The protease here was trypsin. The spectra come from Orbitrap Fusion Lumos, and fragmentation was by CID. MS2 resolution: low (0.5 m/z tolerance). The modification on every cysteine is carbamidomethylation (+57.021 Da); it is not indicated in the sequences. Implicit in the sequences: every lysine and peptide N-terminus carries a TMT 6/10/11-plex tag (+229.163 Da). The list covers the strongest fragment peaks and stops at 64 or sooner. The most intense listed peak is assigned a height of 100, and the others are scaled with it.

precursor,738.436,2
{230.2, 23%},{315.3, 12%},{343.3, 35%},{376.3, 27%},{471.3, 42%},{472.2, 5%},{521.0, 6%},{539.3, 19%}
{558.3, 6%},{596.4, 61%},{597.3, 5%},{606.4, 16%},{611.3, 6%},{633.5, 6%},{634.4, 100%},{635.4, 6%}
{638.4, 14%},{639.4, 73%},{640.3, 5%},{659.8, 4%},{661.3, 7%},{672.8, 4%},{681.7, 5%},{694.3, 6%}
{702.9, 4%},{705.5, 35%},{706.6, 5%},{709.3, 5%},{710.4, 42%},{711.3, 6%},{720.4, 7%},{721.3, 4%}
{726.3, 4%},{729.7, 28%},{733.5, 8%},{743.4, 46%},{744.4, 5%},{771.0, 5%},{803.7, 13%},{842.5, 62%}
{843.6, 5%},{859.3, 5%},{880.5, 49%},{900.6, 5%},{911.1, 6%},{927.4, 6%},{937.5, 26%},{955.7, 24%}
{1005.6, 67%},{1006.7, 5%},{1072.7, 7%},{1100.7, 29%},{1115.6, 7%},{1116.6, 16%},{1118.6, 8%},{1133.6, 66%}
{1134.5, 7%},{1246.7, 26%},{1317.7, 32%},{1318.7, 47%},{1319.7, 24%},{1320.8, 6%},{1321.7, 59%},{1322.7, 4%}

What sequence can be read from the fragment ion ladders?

A neutral mass of 1474.857 Da follows from the precursor at m/z 738.436 with charge 2+.

y ladder from the C-terminus, baseline water + proton = 19.018:
y1 376.3: +357.3 = K(+229.16)
y2 539.3: +163.0 = Y
y3 596.4: +57.1 = G
y4 743.4: +147.0 = F
y5 842.5: +99.1 = V
y6 1005.6: +163.1 = Y
y7 1133.6: +128.0 = Q
Final y -> MH+: 342.3 = L/I with the terminal +229.16

b series, N-terminal residue first, counted from a proton (1.007):
b1 343.3: +342.3 = L/I with the terminal +229.16
b2 471.3: +128.0 = Q
b3 634.4: +163.1 = Y
b4 733.5: +99.1 = V
b5 880.5: +147.0 = F
b6 937.5: +57.0 = G
b7 1100.7: +163.2 = Y
How far from the last b ion to MH+ minus water? 357.2 = K(+229.16)

The peptide in the match is LQYVFGYK, at 1474.859 Da by calculation. Caveat: nothing in these steps tells L from I.

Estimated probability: 99%
Peak assignments: 376.3 -> y1 | 539.3 -> y2 | 596.4 -> y3 | 743.4 -> y4 | 842.5 -> y5 | 1005.6 -> y6 | 1133.6 -> y7 | 343.3 -> b1 | 471.3 -> b2 | 634.4 -> b3 | 733.5 -> b4 | 880.5 -> b5 | 937.5 -> b6 | 1100.7 -> b7 | 726.3 -> y4-NH3 | 1115.6 -> y7-H2O | 1116.6 -> y7-NH3 | 315.3 -> a1 | 606.4 -> a3 | 1072.7 -> a7 | 729.7 -> p-H2O++ | 472.2 -> b2 M+1 | 597.3 -> y3 M+1 | 635.4 -> b3 M+1 | 744.4 -> y4 M+1 | 843.6 -> y5 M+1 | 1006.7 -> y6 M+1 | 1134.5 -> y7 M+1